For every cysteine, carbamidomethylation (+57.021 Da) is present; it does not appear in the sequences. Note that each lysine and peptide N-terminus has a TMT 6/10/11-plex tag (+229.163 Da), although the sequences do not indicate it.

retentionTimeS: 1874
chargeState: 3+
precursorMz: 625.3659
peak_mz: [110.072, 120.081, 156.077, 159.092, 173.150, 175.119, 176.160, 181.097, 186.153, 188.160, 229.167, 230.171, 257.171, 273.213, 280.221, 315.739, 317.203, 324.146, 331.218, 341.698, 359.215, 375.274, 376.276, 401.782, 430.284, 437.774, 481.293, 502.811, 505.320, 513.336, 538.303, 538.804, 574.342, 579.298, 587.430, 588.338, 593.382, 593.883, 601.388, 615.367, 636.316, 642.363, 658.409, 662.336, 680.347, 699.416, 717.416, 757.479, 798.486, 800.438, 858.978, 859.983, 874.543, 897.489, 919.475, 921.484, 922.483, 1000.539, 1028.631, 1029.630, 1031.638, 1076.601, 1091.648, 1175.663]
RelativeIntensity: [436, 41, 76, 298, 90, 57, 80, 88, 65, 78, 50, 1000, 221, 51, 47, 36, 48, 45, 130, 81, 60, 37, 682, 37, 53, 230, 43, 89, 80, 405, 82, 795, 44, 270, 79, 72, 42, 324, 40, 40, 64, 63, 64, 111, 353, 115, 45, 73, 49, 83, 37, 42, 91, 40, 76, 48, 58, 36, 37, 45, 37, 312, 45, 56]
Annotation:
ion	m/z
y_1	376.276
y_2	513.336
y_2++	257.171
y_3	699.416
y_4	798.486
y_6	1000.539
b_1	587.430
b_4	874.543
b_4++	437.774
b_5++	481.293
b_6	1076.601
b_6++	538.804
b_7	1175.663
b_7++	588.338
y_3-NH3++	341.698
int. WH	324.146
immonium H	110.072
immonium W	159.092
whole tag	230.171
Best hit: KATDSDVWHK (99%)
Modifications: only the fixed ones
Formula: C76[13C]12H139N18[15N]3O23
Matched intensity: 59%
Bonds covered: 7 of 9
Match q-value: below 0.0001
Protein match: Titin (Ttn, A2ASS6)
Residues: 15612-15621
Observed mass: 1873.076 Da

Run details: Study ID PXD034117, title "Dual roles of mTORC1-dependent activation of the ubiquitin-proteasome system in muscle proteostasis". The biological material was derived from Mus musculus. Conditions of this sample: material: skeletal muscle. Digestion: trypsin. Mass spectrometer: Q Exactive HF.